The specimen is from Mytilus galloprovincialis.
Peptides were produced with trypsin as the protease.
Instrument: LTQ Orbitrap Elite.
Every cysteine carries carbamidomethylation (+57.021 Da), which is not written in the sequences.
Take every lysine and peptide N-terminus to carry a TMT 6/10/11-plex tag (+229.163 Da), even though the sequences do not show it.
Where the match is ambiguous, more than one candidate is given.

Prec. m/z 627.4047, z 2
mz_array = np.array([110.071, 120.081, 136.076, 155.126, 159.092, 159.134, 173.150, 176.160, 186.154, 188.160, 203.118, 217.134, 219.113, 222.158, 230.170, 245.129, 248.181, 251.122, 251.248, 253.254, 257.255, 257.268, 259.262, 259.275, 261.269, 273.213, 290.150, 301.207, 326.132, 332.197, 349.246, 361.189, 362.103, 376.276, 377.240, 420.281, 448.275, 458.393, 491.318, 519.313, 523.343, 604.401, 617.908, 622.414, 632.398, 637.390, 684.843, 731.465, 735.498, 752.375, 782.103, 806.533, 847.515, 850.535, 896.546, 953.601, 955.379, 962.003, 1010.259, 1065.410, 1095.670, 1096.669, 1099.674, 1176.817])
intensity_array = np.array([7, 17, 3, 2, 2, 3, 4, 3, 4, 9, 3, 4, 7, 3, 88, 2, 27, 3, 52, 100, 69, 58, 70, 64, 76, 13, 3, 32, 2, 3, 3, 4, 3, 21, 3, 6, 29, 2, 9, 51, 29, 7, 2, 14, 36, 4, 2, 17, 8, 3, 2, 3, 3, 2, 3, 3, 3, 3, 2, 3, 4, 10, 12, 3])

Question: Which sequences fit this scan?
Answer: AFAIVFK
Chance of being right: 99%
Runners-up: none close

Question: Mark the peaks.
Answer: 120.08 [F immonium]; 230.17 [cleaved tag]; 273.21 [a1+]; 301.21 [b1+]; 332.20 [FAI internal]; 376.28 [y1+]; 420.28 [a2+]; 448.28 [b2+]; 491.32 [a3+]; 519.31 [b3+]; 523.34 [y2+]; 604.40 [y3-H2O+]; 622.41 [y3+]; 632.40 [b4+]; 731.47 [b5+]; 735.50 [y4+]; 806.53 [y5+]; 953.60 [y6+]

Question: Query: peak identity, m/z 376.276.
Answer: The signal at m/z 376.276 is annotated y1+: the last residue (K), charge 1+.